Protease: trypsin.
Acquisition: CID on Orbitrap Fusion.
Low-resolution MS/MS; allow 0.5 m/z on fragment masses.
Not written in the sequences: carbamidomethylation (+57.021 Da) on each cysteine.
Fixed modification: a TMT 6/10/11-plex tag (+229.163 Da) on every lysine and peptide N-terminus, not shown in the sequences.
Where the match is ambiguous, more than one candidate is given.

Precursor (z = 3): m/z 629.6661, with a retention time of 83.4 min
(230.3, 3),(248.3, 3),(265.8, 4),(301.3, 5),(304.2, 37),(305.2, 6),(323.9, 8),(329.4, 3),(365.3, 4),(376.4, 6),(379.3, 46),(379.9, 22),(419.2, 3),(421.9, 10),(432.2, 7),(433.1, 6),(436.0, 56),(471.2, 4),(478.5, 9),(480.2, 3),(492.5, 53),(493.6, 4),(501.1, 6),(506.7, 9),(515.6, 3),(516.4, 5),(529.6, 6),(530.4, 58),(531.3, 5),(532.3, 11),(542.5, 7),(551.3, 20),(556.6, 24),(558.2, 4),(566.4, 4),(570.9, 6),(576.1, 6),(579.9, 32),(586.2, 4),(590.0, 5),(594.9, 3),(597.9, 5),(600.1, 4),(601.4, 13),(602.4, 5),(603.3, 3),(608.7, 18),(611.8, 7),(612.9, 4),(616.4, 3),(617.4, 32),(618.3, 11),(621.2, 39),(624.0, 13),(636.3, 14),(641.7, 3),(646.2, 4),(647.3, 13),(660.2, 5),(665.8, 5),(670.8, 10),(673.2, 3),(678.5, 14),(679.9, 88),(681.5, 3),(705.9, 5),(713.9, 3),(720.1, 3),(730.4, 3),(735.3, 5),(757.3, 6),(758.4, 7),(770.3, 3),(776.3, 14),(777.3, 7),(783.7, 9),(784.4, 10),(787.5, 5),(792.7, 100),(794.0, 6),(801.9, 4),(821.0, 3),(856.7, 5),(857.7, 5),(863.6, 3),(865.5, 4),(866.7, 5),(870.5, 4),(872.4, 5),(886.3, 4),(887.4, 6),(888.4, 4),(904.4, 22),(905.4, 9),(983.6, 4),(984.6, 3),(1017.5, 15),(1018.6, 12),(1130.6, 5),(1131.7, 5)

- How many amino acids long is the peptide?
  The peptide is 13 residues long.

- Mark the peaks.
  301.3 = a1, 304.2 = y2, 379.3 = b4++, 419.2 = y3, 436.0 = b5++, 492.5 = b6++, 532.3 = y4, 556.6 = b7++, 601.4 = a3, 621.2 = b8++, 624.0 = precursor-H2O+++, 647.3 = y5, 678.5 = b9++, 776.3 = y6, 777.3 = y6 isotope, 783.7 = b11-H2O++, 792.7 = b11++, 870.5 = b5, 904.4 = y7, 905.4 = y7 isotope, 983.6 = b6, 984.6 = b6 isotope, 1017.5 = y8, 1018.6 = y8 isotope, 1130.6 = y9

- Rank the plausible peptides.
  VYHQLLQEDIDER (prob. 99%)

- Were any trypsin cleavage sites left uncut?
  It has none.

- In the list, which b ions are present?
  b4, b5, b6, b7, b8, b9 and b11.

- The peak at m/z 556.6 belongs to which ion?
  Ion b7++ is the peak at m/z 556.6: the first 7 residues (VYHQLLQ), charge 2+.